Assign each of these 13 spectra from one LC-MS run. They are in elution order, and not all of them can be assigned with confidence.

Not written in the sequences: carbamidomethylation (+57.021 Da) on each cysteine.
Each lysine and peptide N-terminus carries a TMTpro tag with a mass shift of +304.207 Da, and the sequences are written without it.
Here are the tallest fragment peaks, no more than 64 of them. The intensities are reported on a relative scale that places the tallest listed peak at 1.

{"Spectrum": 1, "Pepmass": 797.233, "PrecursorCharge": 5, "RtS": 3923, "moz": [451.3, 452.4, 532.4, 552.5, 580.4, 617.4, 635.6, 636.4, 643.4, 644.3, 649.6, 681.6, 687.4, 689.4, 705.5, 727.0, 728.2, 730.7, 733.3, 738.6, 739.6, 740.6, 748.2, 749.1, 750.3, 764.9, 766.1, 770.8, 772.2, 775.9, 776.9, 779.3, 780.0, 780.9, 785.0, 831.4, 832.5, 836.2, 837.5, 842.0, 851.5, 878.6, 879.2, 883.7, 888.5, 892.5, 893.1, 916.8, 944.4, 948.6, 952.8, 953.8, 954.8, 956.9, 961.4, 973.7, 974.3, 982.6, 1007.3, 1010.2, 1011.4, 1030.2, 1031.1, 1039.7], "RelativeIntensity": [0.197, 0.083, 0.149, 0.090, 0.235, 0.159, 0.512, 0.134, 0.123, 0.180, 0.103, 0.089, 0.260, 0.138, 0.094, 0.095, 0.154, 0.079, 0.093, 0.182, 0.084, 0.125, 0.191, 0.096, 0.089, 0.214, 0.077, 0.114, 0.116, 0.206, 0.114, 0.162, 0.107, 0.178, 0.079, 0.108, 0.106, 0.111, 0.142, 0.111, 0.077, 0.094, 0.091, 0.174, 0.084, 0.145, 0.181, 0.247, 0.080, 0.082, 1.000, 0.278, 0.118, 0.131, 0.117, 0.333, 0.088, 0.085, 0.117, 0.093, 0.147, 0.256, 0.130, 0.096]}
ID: ATDGVTLTGINQTGDQSLPSKPSSVSSYEK picked at isotope +2
Match probability: 90%
Competing matches: nothing close
Formula: C153[13C]21H286N38[15N]6O60
Calculated mass: 3979.1208 Da
Source protein: Isoform 2 of Protein kinase C and casein kinase substrate in neurons protein 2 (PACSIN2, Q9UNF0-2)
Organism: Homo sapiens
Order not shown by the fragments: A1-S17, P19-Y28
Peak assignments:
- y1, 451.3
- y1 13C, 452.4
- y2, 580.4
- y10-H2O++, 851.5
- b7-H2O, 944.4
- y12++, 952.8
- b17++, 982.6

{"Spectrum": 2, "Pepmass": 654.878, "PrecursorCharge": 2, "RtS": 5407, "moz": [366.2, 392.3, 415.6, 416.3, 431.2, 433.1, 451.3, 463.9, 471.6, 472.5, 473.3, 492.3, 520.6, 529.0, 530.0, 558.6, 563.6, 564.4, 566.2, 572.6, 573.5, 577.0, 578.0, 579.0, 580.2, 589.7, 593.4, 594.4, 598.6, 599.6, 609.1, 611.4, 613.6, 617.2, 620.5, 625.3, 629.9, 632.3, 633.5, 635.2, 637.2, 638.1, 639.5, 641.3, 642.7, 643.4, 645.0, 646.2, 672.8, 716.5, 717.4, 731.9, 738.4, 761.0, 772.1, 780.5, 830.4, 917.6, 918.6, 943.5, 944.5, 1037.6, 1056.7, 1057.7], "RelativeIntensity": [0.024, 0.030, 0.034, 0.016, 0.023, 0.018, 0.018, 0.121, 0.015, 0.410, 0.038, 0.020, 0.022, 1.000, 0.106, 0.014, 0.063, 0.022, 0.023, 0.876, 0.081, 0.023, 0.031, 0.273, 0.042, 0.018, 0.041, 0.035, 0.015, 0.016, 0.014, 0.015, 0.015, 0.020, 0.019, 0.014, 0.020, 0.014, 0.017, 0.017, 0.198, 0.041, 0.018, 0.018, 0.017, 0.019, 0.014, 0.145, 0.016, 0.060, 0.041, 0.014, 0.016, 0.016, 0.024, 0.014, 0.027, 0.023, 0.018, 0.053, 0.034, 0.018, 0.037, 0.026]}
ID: SPAGVNLLSF
Match probability: 85%
Competing matches: nothing close
Formula: C54[13C]7H98N12[15N]2O17
Calculated mass: 1307.7410 Da
Source protein: Prominin-1 (PROM1, O43490)
Organism: Homo sapiens
Order not shown by the fragments: P2-V5, S9-F10
Peak assignments:
- y3, 366.2
- b1, 392.3
- y5, 593.4
- p-H2O++, 646.2
- b5, 716.5
- b6, 830.4
- y9, 917.6
- b7, 943.5
- b7 13C, 944.5
- b8, 1056.7
- b8 13C, 1057.7

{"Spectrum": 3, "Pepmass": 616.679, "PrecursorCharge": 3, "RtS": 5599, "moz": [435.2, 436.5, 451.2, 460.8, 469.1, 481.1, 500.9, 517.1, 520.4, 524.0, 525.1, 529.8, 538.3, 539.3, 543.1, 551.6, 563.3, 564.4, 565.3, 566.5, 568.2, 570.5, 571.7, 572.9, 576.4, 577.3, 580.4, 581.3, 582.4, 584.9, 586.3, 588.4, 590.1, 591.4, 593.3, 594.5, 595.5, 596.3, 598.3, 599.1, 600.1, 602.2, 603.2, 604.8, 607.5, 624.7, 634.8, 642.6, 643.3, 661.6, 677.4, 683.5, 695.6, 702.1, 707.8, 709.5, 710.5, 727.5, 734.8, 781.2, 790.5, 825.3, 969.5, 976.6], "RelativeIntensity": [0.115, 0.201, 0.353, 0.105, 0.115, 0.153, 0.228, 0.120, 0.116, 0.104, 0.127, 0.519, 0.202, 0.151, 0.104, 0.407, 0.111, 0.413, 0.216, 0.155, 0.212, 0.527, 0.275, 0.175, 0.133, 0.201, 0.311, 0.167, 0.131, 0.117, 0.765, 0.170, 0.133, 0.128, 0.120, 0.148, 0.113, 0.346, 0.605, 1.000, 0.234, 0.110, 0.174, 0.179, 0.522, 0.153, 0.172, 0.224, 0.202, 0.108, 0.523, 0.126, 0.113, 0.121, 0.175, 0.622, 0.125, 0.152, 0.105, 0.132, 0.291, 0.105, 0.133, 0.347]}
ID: GAYIYN(deam)ALIEFIR
Match probability: 95%
Competing matches: nothing close
Formula: C82[13C]7H135N17[15N]2O23
Calculated mass: 1847.0154 Da
Source protein: Threonine--tRNA ligase 1, cytoplasmic (TARS1, P26639)
Organism: Homo sapiens
Order not shown by the fragments: G1-Y3, N6-A7, E10-F11, I12-R13
Peak assignments:
- b7++, 529.8
- y4, 564.4
- y9++, 570.5
- b8++, 586.3
- b3, 596.3
- y5, 677.4
- b4, 709.5
- b4 13C, 710.5
- b11++, 781.2
- y6, 790.5
- y8, 976.6

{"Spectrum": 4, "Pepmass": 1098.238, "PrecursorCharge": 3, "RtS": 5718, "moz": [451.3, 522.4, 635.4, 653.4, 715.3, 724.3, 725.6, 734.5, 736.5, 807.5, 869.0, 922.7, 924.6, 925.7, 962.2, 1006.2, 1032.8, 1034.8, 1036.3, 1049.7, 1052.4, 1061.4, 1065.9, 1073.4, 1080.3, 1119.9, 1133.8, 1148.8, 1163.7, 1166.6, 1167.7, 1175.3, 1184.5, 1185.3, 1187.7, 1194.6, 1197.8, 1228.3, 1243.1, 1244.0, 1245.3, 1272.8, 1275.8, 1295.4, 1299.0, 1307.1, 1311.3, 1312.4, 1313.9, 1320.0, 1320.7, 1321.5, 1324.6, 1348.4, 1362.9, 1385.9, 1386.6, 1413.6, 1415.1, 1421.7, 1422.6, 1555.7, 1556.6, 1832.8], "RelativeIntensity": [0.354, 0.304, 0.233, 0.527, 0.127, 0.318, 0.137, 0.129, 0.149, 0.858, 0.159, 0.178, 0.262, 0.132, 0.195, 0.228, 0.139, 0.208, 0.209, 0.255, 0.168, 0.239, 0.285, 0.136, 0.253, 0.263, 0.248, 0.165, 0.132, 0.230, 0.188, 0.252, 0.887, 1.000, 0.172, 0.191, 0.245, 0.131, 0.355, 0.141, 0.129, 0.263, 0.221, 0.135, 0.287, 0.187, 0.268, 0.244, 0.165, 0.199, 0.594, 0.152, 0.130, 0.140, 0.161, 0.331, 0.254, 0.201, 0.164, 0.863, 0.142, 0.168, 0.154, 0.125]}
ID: QDSTAPSSTSSSDPILDFNISLAMAK picked at isotope +1
Match probability: 90%
Competing matches: nothing close
Formula: C129[13C]14H233N31[15N]4O50S
Calculated mass: 3290.6837 Da
Source protein: Na(+)/H(+) exchange regulatory cofactor NHE-RF1 (NHERF1, O14745)
Organism: Homo sapiens
Order not shown by the fragments: Q1-S3, S7-D13, P14-I20
Peak assignments:
- y1, 451.3
- y2, 522.4
- b3, 635.4
- y3, 653.4
- y4, 724.3
- b4, 736.5
- b5, 807.5
- y13++, 869.0
- y6, 924.6
- y6 13C, 925.7
- y8-H2O, 1133.8
- b20++, 1184.5
- y20++, 1194.6
- b21++, 1228.3
- y21++, 1243.1
- b22-H2O++, 1275.8
- b23-H2O++, 1311.3
- b24++, 1385.9
- b13, 1555.7
- b13 13C, 1556.6

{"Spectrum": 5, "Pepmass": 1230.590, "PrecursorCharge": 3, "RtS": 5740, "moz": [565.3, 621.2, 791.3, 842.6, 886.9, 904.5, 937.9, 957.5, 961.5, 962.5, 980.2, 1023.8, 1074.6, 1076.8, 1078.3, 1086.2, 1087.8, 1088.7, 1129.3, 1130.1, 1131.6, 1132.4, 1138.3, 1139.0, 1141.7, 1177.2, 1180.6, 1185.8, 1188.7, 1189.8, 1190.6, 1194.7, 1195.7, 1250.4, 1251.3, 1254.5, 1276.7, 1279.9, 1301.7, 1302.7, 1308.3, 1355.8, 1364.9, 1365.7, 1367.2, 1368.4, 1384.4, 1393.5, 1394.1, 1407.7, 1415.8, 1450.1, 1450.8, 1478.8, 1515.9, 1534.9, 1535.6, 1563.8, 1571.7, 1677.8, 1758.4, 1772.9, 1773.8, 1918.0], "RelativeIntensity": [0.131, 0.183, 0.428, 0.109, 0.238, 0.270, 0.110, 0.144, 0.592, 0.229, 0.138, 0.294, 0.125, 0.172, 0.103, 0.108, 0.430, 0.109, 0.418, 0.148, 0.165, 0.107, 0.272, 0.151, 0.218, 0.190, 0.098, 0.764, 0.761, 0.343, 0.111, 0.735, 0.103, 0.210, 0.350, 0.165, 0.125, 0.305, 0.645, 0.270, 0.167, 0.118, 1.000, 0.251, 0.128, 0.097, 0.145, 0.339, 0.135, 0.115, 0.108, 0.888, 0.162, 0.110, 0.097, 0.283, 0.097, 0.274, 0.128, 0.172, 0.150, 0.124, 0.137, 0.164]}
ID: GHTELDTAFMYSDGQSETILGGLGLGLGGGDCR picked at isotope +1
Match probability: 75%
Competing matches: GHTELDTAFMYSDGQ(deam)SETILGGLGLGLGGGDCR [10%]
Source protein: Aflatoxin B1 aldehyde reductase member 2 (AKR7A2, O43488)
Organism: Homo sapiens
Peak assignments (first sequence):
- b8++, 565.3
- y6, 621.2
- y8, 791.3
- b5, 842.6
- b13++, 886.9
- y9, 904.5
- b6, 957.5
- y10, 961.5
- y10 13C, 962.5
- y11, 1074.6
- b17++, 1087.8
- b18-H2O++, 1129.3
- y12, 1131.6
- y12 13C, 1132.4
- b18++, 1138.3
- y23++, 1141.7
- b19-H2O++, 1185.8
- y13, 1188.7
- y13 13C, 1189.8
- b19++, 1194.7
- b20++, 1251.3
- b9, 1276.7
- b21++, 1279.9
- y14, 1301.7
- y14 13C, 1302.7
- b22++, 1308.3
- b23-H2O++, 1355.8
- b23++, 1364.9
- b24-H2O++, 1384.4
- b24++, 1393.5
- b10, 1407.7
- b25++, 1450.1
- y16, 1515.9
- b27++, 1534.9
- b28++, 1563.8
- b31++, 1677.8
- b13, 1772.9
- b13 13C, 1773.8

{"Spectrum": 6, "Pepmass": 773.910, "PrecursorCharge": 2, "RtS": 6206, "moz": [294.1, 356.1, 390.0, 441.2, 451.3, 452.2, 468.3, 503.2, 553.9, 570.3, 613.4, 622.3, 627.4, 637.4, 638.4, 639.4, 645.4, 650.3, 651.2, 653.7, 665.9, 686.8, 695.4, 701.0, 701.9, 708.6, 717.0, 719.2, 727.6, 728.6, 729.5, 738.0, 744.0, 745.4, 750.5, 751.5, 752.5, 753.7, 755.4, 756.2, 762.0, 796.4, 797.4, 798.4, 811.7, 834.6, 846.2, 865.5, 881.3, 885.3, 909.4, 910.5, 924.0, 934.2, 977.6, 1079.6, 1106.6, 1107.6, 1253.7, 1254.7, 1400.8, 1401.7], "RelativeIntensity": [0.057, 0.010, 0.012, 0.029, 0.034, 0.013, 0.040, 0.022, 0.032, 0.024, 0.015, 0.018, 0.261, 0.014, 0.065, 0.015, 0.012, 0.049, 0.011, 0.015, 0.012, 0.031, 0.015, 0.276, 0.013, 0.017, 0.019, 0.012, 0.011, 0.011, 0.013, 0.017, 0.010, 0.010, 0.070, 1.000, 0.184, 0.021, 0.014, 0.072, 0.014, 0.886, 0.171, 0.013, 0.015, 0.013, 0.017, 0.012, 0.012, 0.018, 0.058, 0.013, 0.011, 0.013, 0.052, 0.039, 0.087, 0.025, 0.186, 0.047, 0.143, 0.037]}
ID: YGLIPEEFFQ
Match probability: 99%
Competing matches: nothing close
Formula: C69[13C]7H108N12[15N]2O20
Calculated mass: 1545.8040 Da
Source protein: ATP synthase peripheral stalk subunit b, mitochondrial (ATP5PB, P24539)
Organism: Homo sapiens
Order not shown by the fragments: G2-L3, P5-E6
Peak assignments:
- y2, 294.1
- y3, 441.2
- b1, 468.3
- y4, 570.3
- b3, 638.4
- b3 13C, 639.4
- b4, 751.5
- b4 13C, 752.5
- y6, 796.4
- y6 13C, 797.4
- y7, 909.4
- y7 13C, 910.5
- b6, 977.6
- y9, 1079.6
- b7, 1106.6
- b7 13C, 1107.6
- b8, 1253.7
- b8 13C, 1254.7
- b9, 1400.8
- b9 13C, 1401.7

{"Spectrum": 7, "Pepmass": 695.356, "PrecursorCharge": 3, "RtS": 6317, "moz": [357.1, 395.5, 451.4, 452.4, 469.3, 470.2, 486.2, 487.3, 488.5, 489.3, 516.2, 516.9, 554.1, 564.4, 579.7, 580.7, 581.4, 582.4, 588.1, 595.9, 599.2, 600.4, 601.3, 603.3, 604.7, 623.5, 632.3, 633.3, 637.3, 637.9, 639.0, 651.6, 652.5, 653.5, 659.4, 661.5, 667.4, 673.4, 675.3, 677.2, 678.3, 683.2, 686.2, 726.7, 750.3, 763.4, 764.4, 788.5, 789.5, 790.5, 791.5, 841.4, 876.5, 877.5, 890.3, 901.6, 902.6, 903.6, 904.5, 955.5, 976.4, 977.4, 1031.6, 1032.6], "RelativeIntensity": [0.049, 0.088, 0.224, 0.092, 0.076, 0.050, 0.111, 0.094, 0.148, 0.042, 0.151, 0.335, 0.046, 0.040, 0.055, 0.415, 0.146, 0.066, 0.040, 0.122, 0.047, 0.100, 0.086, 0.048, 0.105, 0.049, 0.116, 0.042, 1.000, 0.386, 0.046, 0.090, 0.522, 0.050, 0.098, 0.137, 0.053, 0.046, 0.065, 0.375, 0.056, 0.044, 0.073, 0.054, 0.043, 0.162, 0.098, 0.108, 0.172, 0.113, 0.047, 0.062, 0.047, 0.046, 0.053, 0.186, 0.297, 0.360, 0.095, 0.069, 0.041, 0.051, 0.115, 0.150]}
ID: ADLCLVMTIMN(deam)GGDIR
Match probability: 98%
Competing matches: nothing close
Formula: C81[13C]7H151N21[15N]2O28S3
Calculated mass: 2083.0437 Da
Source protein: Rhodopsin kinase GRK1 (GRK1, Q15835)
Organism: Homo sapiens
Order not shown by the fragments: A1-V6, N11-G13, D14-I15
Peak assignments:
- y11++ or b8++, 604.7
- y6, 632.3
- y6 13C, 633.3
- y7, 763.4
- y14-H2O++, 788.5
- b13++, 841.4
- y8, 876.5
- b15++, 955.5
- b6, 976.4
- y9, 977.4

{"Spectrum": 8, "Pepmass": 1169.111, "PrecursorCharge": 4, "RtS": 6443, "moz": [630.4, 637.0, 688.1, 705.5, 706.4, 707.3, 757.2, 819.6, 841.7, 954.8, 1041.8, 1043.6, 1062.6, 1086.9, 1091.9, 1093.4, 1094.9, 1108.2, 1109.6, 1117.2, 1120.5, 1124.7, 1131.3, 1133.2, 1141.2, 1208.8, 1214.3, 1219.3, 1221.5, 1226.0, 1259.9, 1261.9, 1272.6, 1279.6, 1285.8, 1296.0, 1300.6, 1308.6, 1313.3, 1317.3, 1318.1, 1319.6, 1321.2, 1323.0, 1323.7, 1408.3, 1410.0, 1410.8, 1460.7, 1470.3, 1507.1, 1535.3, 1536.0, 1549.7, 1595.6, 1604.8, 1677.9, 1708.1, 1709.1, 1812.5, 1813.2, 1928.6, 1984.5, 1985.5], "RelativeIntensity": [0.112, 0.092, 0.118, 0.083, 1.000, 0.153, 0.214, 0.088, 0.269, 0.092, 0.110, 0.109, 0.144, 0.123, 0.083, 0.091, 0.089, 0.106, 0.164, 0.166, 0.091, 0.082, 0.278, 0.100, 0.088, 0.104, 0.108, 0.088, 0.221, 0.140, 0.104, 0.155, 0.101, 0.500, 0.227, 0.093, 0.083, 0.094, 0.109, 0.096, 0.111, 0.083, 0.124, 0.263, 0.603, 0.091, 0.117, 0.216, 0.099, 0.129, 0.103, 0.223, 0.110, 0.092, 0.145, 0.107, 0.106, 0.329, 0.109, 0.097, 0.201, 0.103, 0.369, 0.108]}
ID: GHSVVGVEISELGIQEFFTEQNLSYSEEPITEIPGTK picked at isotope +1
Match probability: 70%
Competing matches: GHSVVGVEISELGIQEFFTEQN(deam)LSYSEEPITEIPGTK [20%]
Source protein: Thiopurine S-methyltransferase (TPMT, P51580)
Organism: Homo sapiens
Peak assignments (first sequence):
- y9++, 630.4
- y4, 706.4
- y4 13C, 707.3
- y5, 819.6
- b14++ or b6, 841.7
- b17++, 1043.6
- b18-H2O++, 1108.2
- b18++, 1117.2
- y9, 1259.9
- b21++, 1296.0
- b23++, 1410.0
- y12, 1604.8
- b30++, 1812.5

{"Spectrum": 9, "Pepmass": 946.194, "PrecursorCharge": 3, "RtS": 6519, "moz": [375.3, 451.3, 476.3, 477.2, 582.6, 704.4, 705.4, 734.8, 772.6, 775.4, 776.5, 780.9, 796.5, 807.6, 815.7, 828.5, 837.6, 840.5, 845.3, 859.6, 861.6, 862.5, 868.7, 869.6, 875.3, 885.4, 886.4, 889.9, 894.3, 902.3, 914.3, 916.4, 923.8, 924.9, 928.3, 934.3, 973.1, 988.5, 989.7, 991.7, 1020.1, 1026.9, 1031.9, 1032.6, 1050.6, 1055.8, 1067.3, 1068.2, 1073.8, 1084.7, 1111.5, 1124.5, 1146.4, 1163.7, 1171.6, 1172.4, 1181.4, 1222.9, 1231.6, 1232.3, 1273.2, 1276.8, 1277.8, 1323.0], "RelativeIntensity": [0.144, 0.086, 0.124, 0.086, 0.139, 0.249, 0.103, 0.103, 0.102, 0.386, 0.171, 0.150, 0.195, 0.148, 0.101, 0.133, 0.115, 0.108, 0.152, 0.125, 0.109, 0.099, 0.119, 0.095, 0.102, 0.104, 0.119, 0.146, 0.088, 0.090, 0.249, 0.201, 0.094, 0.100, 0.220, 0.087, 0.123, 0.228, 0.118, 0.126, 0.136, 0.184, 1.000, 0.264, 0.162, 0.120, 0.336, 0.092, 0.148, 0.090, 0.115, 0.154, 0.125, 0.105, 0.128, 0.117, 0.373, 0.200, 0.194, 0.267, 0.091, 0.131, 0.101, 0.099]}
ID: IIYLN(deam)QLLQEDSLNVADLTSLR
Match probability: 70%
Competing matches: IIYLNQ(deam)LLQEDSLNVADLTSLR [20%]
Source protein: Proteasome activator complex subunit 2 (PSME2, Q9UL46)
Organism: Homo sapiens
Peak assignments (first sequence):
- y3, 375.3
- y4, 476.3
- y6, 704.4
- y6 13C, 705.4
- y7, 775.4
- y7 13C, 776.5
- y14++, 780.9
- b4, 807.6
- y15++, 837.6
- b12-H2O++, 859.6
- b12++, 868.7
- y16++, 894.3
- b14-H2O++, 973.1
- y9, 988.5
- y9 13C, 989.7
- b15++, 1031.9
- b6-H2O, 1032.6
- b6, 1050.6
- b16++, 1067.3
- b7, 1163.7
- b18++, 1181.4
- b19++, 1231.6
- b8, 1276.8
- b8 13C, 1277.8

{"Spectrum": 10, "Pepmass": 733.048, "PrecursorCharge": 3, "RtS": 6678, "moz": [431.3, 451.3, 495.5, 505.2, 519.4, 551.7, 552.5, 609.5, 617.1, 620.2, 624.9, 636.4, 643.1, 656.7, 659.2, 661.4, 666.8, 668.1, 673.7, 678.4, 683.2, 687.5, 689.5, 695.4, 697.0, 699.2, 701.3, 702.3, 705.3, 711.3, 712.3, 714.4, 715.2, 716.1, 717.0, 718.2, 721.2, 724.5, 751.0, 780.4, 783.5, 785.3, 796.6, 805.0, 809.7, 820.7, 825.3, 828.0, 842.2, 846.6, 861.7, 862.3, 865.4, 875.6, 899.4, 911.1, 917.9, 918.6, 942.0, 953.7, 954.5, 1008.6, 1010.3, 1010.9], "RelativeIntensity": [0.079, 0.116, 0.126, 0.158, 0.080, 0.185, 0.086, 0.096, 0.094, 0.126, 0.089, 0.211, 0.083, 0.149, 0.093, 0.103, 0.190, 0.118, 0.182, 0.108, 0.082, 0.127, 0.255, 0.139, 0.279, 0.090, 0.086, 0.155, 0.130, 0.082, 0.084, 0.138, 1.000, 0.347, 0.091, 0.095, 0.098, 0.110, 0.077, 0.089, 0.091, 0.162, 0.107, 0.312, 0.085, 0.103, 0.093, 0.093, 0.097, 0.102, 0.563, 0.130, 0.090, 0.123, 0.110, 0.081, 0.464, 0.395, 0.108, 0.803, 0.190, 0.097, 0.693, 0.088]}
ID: WNQQQLDDLYLIAIC
Match probability: 60%
Competing matches: nothing close
Peak assignments:
- b4++, 431.3
- b7++, 609.5
- b8++, 666.8
- a3, 705.3
- b10++, 805.0
- b11++ or b4, 861.7
- y7, 865.4
- b12++, 917.9
- b13++, 953.7
- b14++, 1010.3

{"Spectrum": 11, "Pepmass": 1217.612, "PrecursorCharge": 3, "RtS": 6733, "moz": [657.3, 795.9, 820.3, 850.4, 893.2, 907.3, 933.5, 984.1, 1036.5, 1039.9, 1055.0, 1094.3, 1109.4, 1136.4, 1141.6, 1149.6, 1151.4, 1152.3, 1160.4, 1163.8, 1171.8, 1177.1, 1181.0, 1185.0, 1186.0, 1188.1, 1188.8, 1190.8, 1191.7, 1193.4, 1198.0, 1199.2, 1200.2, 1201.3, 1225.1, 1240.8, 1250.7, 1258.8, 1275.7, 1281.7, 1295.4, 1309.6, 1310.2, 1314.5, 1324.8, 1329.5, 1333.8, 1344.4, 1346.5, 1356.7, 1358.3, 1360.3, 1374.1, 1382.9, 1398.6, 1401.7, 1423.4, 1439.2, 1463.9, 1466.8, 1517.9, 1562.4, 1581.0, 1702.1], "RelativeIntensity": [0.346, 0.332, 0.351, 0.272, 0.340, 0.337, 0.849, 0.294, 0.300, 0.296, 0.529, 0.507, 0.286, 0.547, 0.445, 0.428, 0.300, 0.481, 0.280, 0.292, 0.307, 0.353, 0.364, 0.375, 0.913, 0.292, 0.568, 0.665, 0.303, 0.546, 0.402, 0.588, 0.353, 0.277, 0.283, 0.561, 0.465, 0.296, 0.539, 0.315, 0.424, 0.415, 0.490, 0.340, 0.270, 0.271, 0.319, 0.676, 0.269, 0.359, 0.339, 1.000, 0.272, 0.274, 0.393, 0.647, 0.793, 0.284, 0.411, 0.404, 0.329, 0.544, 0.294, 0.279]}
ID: WLEDNLDHTDSSLLQDNVAFVLCLDTVGR picked at isotope +1
Match probability: 90%
Competing matches: nothing close
Formula: C153[13C]7H250N40[15N]2O53S
Calculated mass: 3648.8055 Da
Source protein: BOS complex subunit NCLN (NCLN, Q969V3)
Organism: Homo sapiens
Order not shown by the fragments: W1-D4, N5-D7, H8-Q15, A19-V21, C23-R29
Peak assignments:
- y7, 820.3
- y8, 933.5
- b15++, 1036.5
- b16++, 1094.3
- b17++, 1151.4
- b7, 1190.8
- b7 13C, 1191.7
- y11, 1250.7
- y25++, 1401.7
- y13, 1463.9

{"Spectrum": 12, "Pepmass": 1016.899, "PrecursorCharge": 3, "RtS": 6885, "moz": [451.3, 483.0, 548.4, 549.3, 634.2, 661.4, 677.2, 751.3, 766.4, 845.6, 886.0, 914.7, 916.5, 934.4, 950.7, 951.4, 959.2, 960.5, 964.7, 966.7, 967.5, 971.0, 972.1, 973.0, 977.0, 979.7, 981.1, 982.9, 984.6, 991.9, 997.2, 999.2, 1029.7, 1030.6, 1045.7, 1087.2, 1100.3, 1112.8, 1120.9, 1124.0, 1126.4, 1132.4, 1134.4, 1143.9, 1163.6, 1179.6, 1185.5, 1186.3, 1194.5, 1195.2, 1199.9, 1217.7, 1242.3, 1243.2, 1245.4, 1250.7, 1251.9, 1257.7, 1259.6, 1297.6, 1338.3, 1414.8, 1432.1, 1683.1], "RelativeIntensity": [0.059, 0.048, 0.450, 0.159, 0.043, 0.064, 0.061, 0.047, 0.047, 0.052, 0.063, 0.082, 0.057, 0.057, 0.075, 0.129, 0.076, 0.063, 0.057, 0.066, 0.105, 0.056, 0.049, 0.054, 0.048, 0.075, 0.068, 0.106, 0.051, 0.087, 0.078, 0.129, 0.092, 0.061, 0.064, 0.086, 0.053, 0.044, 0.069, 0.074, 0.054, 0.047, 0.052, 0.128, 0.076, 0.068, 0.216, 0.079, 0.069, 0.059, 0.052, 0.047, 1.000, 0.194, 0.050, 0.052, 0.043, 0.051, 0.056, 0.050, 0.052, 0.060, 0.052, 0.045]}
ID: NLEALALDLM(ox)EPEQAVDLTLPK picked at isotope +1
Match probability: 45%
Competing matches: nothing close
Peak assignments:
- y1, 451.3
- y2, 548.4
- y2 13C, 549.3
- b5, 845.6
- b6, 916.5
- b7 or b16++, 1029.7
- b17++, 1087.2
- b18++, 1143.9
- b9, 1257.7

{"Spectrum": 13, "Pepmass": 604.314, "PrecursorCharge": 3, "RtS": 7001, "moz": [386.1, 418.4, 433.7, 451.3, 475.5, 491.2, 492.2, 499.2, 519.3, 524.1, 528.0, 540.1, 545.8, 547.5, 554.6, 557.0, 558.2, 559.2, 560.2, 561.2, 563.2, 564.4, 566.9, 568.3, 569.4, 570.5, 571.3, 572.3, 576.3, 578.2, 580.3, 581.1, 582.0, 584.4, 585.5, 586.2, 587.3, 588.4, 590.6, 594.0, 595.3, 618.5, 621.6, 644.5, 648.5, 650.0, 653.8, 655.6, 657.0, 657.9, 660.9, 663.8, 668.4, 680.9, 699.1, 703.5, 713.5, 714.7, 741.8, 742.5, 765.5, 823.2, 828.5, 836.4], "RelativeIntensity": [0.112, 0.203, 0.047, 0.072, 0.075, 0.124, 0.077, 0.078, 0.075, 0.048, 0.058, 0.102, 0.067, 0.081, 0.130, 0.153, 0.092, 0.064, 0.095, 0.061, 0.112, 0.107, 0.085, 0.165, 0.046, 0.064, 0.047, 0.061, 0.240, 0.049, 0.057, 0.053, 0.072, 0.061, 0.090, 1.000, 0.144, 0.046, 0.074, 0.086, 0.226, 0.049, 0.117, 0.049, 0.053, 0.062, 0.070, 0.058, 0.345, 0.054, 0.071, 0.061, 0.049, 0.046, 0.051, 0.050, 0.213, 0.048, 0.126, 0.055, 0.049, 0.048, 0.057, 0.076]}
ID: TVLFAFEEAIGYM(ox)
Match probability: 90%
Competing matches: nothing close
Formula: C79[13C]7H128N14[15N]2O24S
Calculated mass: 1809.9184 Da
Source protein: Phosphopentomutase (PGM2, Q96G03)
Organism: Homo sapiens
Order not shown by the fragments: T1-L3, Y12-M13
Peak assignments:
- y3, 386.1
- y4, 499.2
- b7++, 557.0
- b3, 618.5
- b8++, 621.6
- b9++, 657.0
- b10++, 713.5
- b11++, 741.8
- b4, 765.5
- y7, 828.5
- b5, 836.4

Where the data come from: Sample source (organism): Homo sapiens. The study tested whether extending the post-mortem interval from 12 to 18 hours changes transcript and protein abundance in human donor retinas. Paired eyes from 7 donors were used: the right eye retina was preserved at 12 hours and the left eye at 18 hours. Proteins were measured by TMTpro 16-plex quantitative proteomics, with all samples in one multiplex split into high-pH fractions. Sample conditions: material: retina (macular punch inferior to fovea); mixed in multiplex: post-mortem interval 12 h and 18 h, 7 donors; fraction: high pH fraction 28% acetonitrile. The proteins underwent trypsin digestion. The spectra come from Orbitrap Eclipse, and fragmentation was by CID. MS2 resolution: low (0.5 m/z tolerance).